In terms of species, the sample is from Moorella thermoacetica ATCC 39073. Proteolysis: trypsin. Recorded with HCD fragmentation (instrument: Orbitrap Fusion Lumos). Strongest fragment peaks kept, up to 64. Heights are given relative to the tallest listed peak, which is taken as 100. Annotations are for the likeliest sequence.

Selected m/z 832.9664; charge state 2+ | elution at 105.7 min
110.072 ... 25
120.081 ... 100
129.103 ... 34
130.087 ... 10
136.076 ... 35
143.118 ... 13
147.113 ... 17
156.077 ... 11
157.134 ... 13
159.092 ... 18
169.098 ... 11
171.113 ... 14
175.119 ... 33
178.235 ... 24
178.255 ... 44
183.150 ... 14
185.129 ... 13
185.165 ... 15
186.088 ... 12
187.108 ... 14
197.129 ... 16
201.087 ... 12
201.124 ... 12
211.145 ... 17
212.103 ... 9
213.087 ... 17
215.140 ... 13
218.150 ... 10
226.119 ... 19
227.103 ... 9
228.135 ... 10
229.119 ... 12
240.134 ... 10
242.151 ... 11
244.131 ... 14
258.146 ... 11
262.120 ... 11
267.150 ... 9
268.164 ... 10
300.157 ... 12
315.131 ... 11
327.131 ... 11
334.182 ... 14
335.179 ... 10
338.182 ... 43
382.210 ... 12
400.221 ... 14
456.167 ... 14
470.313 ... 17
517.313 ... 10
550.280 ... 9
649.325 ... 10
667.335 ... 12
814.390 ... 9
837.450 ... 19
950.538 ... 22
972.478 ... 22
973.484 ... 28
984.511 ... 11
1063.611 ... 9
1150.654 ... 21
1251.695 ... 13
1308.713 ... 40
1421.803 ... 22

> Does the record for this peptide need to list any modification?
No, none.

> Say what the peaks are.
136.076 -> imm(Y) | 175.119 -> y1 | 226.119 -> b2-H2O | 227.103 -> b2-NH3 | 244.131 -> b2 | 300.157 -> LAD internal | 338.182 -> y2 | 837.450 -> y7 | 950.538 -> y8 | 1063.611 -> y9 | 1150.654 -> y10 | 1251.695 -> y11 | 1308.713 -> y12 | 1421.803 -> y13

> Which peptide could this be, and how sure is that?
DKLGTSILSILADYR (very high, 99%)

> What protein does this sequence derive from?
Large ribosomal subunit protein uL10 (rplJ, Q2RFN7), residues 17 to 31; number of other genes with the same peptide: 1.

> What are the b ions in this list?
b2.

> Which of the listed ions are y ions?
y1, y2, y7, y8, y9, y10, y11, y12 and y13.

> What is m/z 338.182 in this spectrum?
m/z: 338.182 | Ion: y2 | Description: the last 2 residues (YR), charge 1+